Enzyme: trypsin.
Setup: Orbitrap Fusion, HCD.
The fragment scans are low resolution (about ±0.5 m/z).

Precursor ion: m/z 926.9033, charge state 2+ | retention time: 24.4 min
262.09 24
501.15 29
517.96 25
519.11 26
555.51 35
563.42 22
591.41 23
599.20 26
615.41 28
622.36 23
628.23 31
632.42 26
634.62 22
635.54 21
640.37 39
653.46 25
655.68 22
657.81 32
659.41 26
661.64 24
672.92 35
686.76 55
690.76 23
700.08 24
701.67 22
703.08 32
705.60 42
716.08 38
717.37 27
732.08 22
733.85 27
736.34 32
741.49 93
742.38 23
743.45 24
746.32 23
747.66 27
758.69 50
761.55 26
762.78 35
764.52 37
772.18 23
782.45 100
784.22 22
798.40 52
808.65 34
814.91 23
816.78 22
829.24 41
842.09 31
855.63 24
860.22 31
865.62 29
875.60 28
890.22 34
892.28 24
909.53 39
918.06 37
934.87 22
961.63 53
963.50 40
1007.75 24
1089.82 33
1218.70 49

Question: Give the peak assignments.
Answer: 632.42 is y5, 761.55 is y6, 961.63 is y8, 1089.82 is y9, 1218.70 is y10, 782.45 is y13++, 764.52 is b7, 892.28 is b8, 963.50 is b9, 615.41 is y5-NH3, 743.45 is y6-H2O, 746.32 is b7-H2O, 262.09 is y2 or a3, 732.08 is y12++ or b13++, 918.06 is prec-H2O++

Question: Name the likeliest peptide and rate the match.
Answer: {"SSDTDEEKAEEIQESR": "almost certain"}

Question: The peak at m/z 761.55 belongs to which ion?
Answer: The ion y6 accounts for m/z 761.55: the last 6 residues (EIQESR), charge 1+.

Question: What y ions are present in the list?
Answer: y5, y6, y8, y9, y10 and y13.

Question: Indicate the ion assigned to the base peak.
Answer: Ion y13++ is the peak at m/z 782.45: the last 13 residues (TDEEKAEEIQESR), charge 2+.